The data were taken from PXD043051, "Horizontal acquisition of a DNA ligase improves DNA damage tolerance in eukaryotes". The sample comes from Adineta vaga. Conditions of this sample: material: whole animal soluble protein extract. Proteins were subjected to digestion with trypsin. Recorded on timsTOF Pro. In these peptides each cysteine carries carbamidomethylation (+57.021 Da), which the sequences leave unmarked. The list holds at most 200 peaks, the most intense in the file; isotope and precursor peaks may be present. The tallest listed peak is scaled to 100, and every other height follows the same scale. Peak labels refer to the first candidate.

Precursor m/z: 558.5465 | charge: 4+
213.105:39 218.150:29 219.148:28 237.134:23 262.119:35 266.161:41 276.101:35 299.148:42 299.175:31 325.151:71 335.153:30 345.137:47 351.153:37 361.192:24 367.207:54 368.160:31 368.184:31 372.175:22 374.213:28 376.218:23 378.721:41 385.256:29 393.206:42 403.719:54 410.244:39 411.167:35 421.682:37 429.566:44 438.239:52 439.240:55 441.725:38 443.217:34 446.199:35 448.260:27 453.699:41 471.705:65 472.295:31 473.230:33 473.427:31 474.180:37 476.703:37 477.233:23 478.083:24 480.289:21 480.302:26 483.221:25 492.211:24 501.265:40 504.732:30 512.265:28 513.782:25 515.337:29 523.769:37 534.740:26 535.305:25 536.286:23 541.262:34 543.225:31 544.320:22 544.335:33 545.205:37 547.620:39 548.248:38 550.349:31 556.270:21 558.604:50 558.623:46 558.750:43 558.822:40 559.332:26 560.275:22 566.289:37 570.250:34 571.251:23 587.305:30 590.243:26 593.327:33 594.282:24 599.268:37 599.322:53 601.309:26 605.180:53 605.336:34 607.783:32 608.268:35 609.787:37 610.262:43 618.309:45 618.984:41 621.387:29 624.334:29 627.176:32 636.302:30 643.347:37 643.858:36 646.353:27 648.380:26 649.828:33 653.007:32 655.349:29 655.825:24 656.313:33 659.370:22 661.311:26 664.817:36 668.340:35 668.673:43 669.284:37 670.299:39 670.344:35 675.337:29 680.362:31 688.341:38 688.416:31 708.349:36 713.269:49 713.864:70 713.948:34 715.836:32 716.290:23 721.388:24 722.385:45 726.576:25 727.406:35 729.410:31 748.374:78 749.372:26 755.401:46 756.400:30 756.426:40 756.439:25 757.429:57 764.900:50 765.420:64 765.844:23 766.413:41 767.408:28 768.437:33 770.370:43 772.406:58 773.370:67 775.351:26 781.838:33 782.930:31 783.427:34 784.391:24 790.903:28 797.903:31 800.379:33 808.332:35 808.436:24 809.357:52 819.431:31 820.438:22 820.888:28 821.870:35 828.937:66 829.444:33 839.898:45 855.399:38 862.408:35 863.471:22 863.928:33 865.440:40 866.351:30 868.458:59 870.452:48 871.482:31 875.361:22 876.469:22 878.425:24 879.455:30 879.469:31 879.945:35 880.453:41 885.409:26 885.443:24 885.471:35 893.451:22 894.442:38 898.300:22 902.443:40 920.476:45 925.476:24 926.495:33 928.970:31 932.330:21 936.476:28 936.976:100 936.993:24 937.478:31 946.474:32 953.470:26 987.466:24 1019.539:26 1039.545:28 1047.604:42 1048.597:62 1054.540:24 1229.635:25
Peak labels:
  218.150 y2
  544.335 y5
  659.370 y6
  756.426 y7
  378.721 y7++
  1047.604 y9
  643.347 y11++
  828.937 y14++
  879.455 y15++
  936.476 y16++
  946.474 b8
  438.239 b11+++
  755.401 y13-H2O++
  870.452 y15-H2O++
  829.444 y14++ isotope
Candidate: IVFNTEELTHKYPDIVNAK (probable)
Modifications: none | Chemical formula: C102H159N25O31 | Calculated mass: 2230.1634 Da | Precursor mass error: -2.9 ppm | Share of listed intensity explained: 8% | Bond coverage: 10 of 18 | Precursor neutral mass: 2230.157 Da | Order not shown by the fragments: I1-F3, E6-L8, T9-H10, I15-N17, A18-K19